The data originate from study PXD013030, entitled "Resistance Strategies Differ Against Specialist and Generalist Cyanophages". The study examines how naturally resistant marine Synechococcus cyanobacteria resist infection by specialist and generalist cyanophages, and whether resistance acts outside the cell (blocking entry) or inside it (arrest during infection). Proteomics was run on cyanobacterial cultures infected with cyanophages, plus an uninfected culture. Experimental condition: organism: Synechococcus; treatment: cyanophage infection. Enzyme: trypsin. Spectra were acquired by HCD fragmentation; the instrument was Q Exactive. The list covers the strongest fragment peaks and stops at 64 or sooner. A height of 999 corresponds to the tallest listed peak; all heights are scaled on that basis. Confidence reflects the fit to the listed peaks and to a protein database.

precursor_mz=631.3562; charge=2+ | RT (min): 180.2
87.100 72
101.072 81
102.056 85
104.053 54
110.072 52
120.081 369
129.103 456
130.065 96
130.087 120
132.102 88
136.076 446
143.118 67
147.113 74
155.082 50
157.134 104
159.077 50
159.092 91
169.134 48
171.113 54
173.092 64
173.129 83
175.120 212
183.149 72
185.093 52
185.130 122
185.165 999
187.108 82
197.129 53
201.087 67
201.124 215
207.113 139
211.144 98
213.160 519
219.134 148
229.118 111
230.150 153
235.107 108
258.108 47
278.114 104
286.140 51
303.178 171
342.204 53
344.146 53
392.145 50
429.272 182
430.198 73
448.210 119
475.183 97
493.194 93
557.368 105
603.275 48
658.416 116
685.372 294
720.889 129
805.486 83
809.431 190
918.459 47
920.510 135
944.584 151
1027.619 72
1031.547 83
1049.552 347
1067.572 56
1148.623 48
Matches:
#1 IVEDFTKPLSL (99%)
Mods: none | Mass error: +1.0 ppm | Intensity explained: 43% | Neutral mass: 1260.698 Da
What each peak is:
ion	m/z
imm. E	102.056
imm. F	120.081
y1	132.102
a2	185.165
y2-H2O	201.124
b2	213.160
y2	219.134
b3	342.204
VED internal	344.146
EDF internal	392.145
y4	429.272
EDFT internal	493.194
y5	557.368
y6	658.416
y7	805.486
y8	920.510
y9-H2O	1031.547
y9	1049.552
y10	1148.623